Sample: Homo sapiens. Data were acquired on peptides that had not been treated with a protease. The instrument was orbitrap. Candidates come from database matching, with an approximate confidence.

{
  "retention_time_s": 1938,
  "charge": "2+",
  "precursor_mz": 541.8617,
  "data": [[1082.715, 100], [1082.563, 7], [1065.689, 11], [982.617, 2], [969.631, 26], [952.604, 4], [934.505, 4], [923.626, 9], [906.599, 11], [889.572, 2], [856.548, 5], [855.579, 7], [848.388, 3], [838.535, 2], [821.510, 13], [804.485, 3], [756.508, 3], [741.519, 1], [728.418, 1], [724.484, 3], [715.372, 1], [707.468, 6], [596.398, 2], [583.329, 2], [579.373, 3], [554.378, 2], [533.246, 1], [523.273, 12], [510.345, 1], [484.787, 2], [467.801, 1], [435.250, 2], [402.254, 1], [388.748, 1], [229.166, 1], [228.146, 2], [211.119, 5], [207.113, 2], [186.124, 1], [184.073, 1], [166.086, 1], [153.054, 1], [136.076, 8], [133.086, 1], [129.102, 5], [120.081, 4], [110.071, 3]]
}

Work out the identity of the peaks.
756.51 = y6 | 855.58 = y7 +V | 228.15 = b2 +AR | 596.40 = b5 +VLR | 838.54 = b7 +KN | 211.12 = b2-NH3 | 579.37 = b5-NH3 | 707.47 = b6-NH3 | 821.51 = b7-NH3 | 467.80 = b8-NH3++ | 1082.72 = prec

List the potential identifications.
ARVLRKNIL
Certainty: 0.99

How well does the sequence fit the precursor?
With a calculated m/z of 541.8615, the error comes to +0.4 ppm.

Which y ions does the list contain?
y6 and y7.

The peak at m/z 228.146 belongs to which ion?
Ion b2 is the peak at m/z 228.146: the first 2 residues (AR), charge 1+.

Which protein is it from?
Rap guanine nucleotide exchange factor 1 (RAPGEF1, Q13905), residues 798 to 806.